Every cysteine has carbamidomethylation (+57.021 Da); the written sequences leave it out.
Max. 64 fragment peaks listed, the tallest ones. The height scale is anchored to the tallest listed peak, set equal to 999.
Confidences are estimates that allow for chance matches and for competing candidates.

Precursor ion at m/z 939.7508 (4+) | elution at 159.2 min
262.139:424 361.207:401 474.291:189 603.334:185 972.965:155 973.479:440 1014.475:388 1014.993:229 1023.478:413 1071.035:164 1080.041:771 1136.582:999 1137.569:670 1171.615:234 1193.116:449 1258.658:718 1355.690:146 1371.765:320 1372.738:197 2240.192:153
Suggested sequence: RGNYAIEGINELRDEVDTLLIISNNNLLEIVDK [highly likely, 90%]
Modifications: none | Molecular formula: C163H271N45O56 | Theoretical neutral mass: 3754.9741 Da | Mass error: -0.0 ppm | Intensity explained: 79% | Bond coverage: 11 of 32 | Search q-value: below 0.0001 | Source protein: Cell division protein FtsZ (ftsZ, A0AAX1K0U4) | Residues: 144-176 | Precursor neutral mass: 3754.974 Da | Order not fixed by the main ion series: R1-D17, N24-L28, D32-K33
Marked peaks: 1136.582 b(20)²⁺, 1080.041 b(19)²⁺, 1258.658 y(11), 1193.116 b(21)²⁺, 262.139 y(2), 1023.478 b(18)²⁺, 361.207 y(3), 1014.475 b(18)-H2O²⁺, 1371.765 y(12), 1171.615 y(10), 1014.993 b(18)-NH3²⁺, 474.291 y(4), 603.334 y(5), 1071.035 b(19)-H2O²⁺, 972.965 b(17)²⁺

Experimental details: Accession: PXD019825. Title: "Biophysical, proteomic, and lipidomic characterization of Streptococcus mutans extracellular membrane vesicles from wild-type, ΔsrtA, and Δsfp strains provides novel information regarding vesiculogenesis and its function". Sample organism: Streptococcus mutans serotype C. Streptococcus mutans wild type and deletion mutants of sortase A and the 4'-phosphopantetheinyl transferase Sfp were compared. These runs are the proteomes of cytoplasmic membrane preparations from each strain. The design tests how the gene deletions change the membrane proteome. Sample conditions: material: cytoplasmic membrane; medium: Terleckyj defined medium; genotype: srtA deletion. The digesting enzyme was trypsin. The instrument in this experiment was Q Exactive HF.